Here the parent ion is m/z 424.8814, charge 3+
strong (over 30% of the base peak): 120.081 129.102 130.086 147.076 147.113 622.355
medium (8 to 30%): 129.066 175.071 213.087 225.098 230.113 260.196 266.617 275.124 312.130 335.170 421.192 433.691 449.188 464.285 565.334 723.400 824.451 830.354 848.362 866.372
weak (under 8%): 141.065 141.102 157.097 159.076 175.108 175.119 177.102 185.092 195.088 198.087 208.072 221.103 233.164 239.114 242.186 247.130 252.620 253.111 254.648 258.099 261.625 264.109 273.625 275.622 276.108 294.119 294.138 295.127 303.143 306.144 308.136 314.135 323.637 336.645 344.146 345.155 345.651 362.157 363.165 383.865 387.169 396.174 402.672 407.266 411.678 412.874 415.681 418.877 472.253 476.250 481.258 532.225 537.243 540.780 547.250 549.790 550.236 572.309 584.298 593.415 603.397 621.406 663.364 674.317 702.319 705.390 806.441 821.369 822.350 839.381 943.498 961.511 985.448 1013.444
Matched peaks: imm. F = 120.08, y1 = 147.11, y1-NH3 = 130.09, y1-H2O = 129.10, y6 = 622.36, a2 = 147.08, y2 = 260.20, b4(2+) = 225.10, y4 = 464.29, b4 = 449.19, b3 = 312.13, int. HH = 275.12, a4 = 421.19, b9 = 866.37, y7 = 723.40, b9-H2O = 848.36, b2 = 175.07, y5 = 565.33, y8 = 824.45, b9(2+) = 433.69, b5-H2O(2+) = 266.62, y9 = 961.51, b3-H2O = 294.12, b5 = 550.24, int. GTGF = 363.17, int. TGF = 306.14, b5(2+) = 275.62, int. SHH-H2O = 344.15, y9(2+) = 481.26, y9-H2O(2+) = 472.25, int. TG = 159.08, b8-H2O(2+) = 396.17, int. HT = 239.11, a10 = 985.45, y3 = 407.27, y2-H2O = 242.19, b5-H2O = 532.23, y10-H2O(2+) = 540.78, int. HH-CO = 247.13, y9-H2O = 943.50, precursor-H2O(3+) = 418.88, int. HT-H2O = 221.10, int. SHH = 362.16, y7-H2O = 705.39, b10 = 1013.44, y10(2+) = 549.79, int. TG-H2O = 141.07, b7-H2O(2+) = 345.65, y8-H2O = 806.44, y11-H2O(2+) = 584.30
Best hit: SSHHTTGTGFIK (0.99)
Modified residues: none
Monoisotopic mass: 1271.6258 Da
Precursor error: -2.7 ppm
Bonds covered: 10 of 11

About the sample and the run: The sample was taken from Marchantia polymorpha. Cleavage enzyme: trypsin. Spectra were acquired by HCD fragmentation; the instrument was Orbitrap Exploris 480.